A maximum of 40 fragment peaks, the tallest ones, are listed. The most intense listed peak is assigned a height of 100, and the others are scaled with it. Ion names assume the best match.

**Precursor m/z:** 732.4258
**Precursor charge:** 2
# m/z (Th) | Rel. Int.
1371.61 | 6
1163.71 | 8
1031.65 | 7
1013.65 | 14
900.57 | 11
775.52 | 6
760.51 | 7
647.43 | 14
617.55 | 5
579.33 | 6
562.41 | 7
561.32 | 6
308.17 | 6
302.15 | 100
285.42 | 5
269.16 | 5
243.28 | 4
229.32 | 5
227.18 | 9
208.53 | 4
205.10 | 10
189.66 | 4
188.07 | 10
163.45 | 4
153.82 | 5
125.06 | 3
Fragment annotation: y_1 at 205.10 | b_2 at 227.18 | y_2 at 302.15 | int(LHG) at 308.17 | b_6 at 647.43 | b_7 at 760.51 | b_9-H2O at 900.57 | b_10-H2O at 1013.65 | b_10 at 1031.65
Likeliest peptide: IILLHGIGTLMPW (near certain)
Elemental formula: C71H114N16O15S; Cleavages seen: 6 of 12; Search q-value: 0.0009; Observed mass: 1462.837 Da

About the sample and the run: The origin of the sample is Caenorhabditis elegans. Proteins were cut into peptides with chymotrypsin.